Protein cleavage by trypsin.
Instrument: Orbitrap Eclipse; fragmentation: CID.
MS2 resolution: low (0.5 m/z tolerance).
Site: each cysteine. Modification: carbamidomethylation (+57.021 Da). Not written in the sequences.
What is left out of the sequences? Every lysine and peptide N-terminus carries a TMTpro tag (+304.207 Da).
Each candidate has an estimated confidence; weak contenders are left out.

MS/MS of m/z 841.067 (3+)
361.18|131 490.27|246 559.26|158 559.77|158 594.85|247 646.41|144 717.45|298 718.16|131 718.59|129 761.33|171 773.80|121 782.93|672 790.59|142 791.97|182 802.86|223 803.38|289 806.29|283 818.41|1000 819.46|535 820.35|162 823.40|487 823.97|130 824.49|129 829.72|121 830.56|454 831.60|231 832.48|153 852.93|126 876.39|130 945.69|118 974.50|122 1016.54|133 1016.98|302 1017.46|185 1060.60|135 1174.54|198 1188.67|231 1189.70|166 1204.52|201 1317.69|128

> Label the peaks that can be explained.
361.18 -> y3+; 490.27 -> y4+; 646.41 -> y6+; 717.45 -> b4+; 761.33 -> y7+; 803.38 -> b13++; 818.41 -> y8+; 819.46 -> y8+ 13C; 830.56 -> b5+; 831.60 -> b5+ 13C; 945.69 -> b6+; 974.50 -> y10+; 1016.54 -> b18++; 1060.60 -> b7+; 1174.54 -> b21++; 1188.67 -> b9+; 1189.70 -> b9+ 13C; 1204.52 -> y12+; 1317.69 -> b10+

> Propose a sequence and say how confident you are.
IADIIDDGAEDDGVGDGVEGER
ID confidence: 99%

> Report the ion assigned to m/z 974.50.
m/z 974.50 is identified as y10+, representing the last 10 residues (GVGDGVEGER), charge 1+.

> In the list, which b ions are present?
b4, b5, b6, b7, b9, b10, b13, b18 and b21.

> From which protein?
Asp23/Gls24 family envelope stress response protein (KY5_6524, A0A291QIY6), residues 201 to 222.

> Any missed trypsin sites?
No.